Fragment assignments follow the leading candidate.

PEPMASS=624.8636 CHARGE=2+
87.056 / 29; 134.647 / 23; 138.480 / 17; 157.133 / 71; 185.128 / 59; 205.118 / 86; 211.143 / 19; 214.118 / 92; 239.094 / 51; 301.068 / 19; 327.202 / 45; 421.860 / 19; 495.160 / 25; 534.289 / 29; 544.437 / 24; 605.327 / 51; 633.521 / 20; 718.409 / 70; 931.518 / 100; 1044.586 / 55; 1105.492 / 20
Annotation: 205.12 = y2 | 185.13 = b2 | 605.33 = b6 | 718.41 = b7 | 931.52 = b9 | 157.13 = a2 | 214.12 = internal VN | 327.20 = internal IVN | 87.06 = immonium N
Possible sequences:
1) LASGIYIVNIVS: 90%
Modifications: none; Mass error: +0.1 ppm; Explained intensity: 65%; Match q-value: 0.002; Source protein: Por secretion system C-terminal sorting domain-containing protein (SAMN05444388_101743, A0A1M5H869); Taxon: Flavobacterium johnsoniae; Observed mass: 1247.713 Da; Cleavage: one end was not made by the enzyme; Order not shown by the fragments: L1-A2, S3-Y6, V8-N9, V11-S12

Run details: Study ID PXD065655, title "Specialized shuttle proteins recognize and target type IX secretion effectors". The sample was sourced from Flavobacterium johnsoniae. The protein sample was treated with trypsin for digestion. Data were collected on Q Exactive Plus. The software merged each recognised isotope cluster into one peak at charge 1.